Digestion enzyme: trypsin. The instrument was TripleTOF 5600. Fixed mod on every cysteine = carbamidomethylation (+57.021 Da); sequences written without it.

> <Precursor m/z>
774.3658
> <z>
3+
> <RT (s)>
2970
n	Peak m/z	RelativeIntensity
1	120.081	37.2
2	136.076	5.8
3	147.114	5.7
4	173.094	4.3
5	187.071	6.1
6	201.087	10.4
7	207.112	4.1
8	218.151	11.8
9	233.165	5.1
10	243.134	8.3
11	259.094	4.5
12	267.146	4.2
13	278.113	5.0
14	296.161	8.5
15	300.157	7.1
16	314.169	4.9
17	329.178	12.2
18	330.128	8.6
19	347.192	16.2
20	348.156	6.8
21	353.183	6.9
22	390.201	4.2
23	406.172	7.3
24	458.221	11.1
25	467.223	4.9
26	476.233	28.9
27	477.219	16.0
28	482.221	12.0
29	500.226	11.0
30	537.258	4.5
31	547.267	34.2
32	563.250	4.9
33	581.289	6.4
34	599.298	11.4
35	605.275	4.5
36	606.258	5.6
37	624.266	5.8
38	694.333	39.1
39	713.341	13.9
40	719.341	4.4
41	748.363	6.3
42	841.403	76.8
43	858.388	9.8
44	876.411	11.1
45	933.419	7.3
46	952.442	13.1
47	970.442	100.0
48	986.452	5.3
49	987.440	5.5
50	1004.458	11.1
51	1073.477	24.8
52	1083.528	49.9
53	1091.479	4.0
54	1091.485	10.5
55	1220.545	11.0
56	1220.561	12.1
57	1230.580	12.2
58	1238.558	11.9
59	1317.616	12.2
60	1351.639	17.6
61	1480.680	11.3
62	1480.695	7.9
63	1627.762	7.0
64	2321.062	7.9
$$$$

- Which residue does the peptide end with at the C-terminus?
  Lysine (K).

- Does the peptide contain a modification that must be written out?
  Modifications to report: none.

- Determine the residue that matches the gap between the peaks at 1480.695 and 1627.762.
  Observed 147.067, residue mass 147.068, matched to phenylalanine (F).

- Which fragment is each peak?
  {"120.081": "F immonium", "136.076": "Y immonium", "147.114": "y1", "173.094": "a2", "187.071": "GE internal", "201.087": "b2", "218.151": "y2", "243.134": "IE internal", "278.113": "NY internal", "296.161": "b3-H2O", "314.169": "b3", "329.178": "y3-H2O", "330.128": "AEE internal", "347.192": "y3", "353.183": "b4-H2O", "390.201": "FIE internal", "406.172": "NYGA internal", "458.221": "y4-H2O", "476.233": "y4", "477.219": "y8-NH3^2+", "482.221": "b5-H2O", "500.226": "b5", "547.267": "y5", "581.289": "b6-H2O", "599.298": "b6", "694.333": "y6", "713.341": "b7", "841.403": "y7", "858.388": "b8-H2O", "876.411": "b8", "933.419": "b9", "952.442": "y8-H2O", "970.442": "y8", "986.452": "b10-H2O", "987.440": "b10-NH3", "1004.458": "b10", "1073.477": "b11-H2O", "1083.528": "y9", "1091.485": "b11", "1220.561": "b12-H2O", "1230.580": "y10", "1238.558": "b12", "1317.616": "y11", "1351.639": "b13", "1480.695": "b14", "1627.762": "b15"}

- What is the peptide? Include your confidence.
    EALGEVNYGASFIEFFAEEAK (90%)

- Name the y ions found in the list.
  y1, y2, y3, y4, y5, y6, y7, y8, y9, y10 and y11.

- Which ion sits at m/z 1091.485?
  Assignment for m/z 1091.485: b11, i.e. the first 11 residues (EALGEVNYGAS), charge 1+.

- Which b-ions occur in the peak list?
  b2, b3, b5, b6, b7, b8, b9, b10, b11, b12, b13, b14 and b15.

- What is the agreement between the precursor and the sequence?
  Since the calculated m/z is 774.3706, the error works out to -6.2 ppm.